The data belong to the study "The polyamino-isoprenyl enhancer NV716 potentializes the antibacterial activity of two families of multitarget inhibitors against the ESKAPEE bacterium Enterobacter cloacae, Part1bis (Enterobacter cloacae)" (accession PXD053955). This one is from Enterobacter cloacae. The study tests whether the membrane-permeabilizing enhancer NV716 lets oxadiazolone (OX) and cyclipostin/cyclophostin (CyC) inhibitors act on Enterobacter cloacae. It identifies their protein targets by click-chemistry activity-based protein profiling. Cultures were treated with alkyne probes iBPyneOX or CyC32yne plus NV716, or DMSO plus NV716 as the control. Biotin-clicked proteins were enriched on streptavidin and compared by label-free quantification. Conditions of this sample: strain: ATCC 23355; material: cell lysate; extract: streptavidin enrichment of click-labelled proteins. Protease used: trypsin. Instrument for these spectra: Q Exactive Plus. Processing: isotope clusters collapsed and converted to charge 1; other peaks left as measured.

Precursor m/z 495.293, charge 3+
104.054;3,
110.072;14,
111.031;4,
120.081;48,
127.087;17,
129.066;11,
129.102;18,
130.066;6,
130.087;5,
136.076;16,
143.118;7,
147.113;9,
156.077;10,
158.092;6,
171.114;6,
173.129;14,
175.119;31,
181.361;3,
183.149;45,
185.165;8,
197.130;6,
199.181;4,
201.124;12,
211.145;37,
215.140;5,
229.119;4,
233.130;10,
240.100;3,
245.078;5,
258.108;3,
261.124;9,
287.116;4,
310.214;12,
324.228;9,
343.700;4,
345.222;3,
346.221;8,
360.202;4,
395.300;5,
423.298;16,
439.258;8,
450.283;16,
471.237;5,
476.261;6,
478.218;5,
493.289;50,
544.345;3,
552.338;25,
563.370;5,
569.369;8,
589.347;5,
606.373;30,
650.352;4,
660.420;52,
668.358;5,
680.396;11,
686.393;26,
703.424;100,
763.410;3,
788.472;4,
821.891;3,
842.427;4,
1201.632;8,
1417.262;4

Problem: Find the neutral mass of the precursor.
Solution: From (m/z − 1.00728) × 3 we get 1482.857 Da.

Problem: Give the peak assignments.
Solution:
ion	m/z
F immonium	120.081
y1-NH3	158.092
y1	175.119
a2	183.149
int VE-CO	201.124
b2	211.145
int VE	229.119
int EQ-H2O	240.100
int EQ	258.108
int PIV	310.214
b3	324.228
y5-NH3^2	343.700
y2	346.221
a4	395.300
b4	423.298
int PIVE	439.258
y3-NH3	476.261
y3	493.289
b5	552.338
y4-NH3	589.347
y4	606.373
int PIVEQT	668.358
b6	680.396
y5-NH3	686.393
y5	703.424

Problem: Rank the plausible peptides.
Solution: LPIVEQTPLFK(carb)R
Match confidence: 90%

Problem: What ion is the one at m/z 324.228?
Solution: The annotation at m/z 324.228 is b3, which stands for the first 3 residues (LPI), charge 1+.

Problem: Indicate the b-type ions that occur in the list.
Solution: b2, b3, b4, b5 and b6.